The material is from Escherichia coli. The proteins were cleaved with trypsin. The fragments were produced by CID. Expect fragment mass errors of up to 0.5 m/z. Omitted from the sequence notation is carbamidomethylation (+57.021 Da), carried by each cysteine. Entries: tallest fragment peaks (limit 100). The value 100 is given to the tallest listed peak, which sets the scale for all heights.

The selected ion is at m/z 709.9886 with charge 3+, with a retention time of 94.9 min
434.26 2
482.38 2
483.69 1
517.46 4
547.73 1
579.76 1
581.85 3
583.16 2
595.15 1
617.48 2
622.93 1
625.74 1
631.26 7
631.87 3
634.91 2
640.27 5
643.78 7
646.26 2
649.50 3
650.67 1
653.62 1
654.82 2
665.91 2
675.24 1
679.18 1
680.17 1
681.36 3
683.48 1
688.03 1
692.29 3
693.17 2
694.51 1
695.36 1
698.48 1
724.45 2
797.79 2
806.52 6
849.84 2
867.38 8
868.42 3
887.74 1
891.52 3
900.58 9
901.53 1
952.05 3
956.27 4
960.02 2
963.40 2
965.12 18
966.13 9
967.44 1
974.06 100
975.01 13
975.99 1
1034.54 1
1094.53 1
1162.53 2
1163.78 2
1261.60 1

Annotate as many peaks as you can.
681.36 y5, 867.38 y6, 434.26 y6(2+), 806.52 y13(2+), 482.38 b10(2+), 1162.53 b12, 581.85 b12(2+), 631.26 b13(2+), 849.84 b16(2+), 900.58 b17(2+), 974.06 b18(2+), 891.52 b17-H2O(2+), 965.12 b18-H2O(2+), 868.42 y6 isotope

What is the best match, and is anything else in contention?
SSEGGVFNNAAQVWNHTFY
ID confidence: 0.99

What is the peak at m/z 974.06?
m/z 974.06 is assigned as b18(2+), that is, the first 18 residues (SSEGGVFNNAAQVWNHTF), charge 2+.

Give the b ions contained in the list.
b10, b12, b13, b16, b17 and b18.

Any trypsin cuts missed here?
None were missed.

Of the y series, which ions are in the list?
y5, y6 and y13.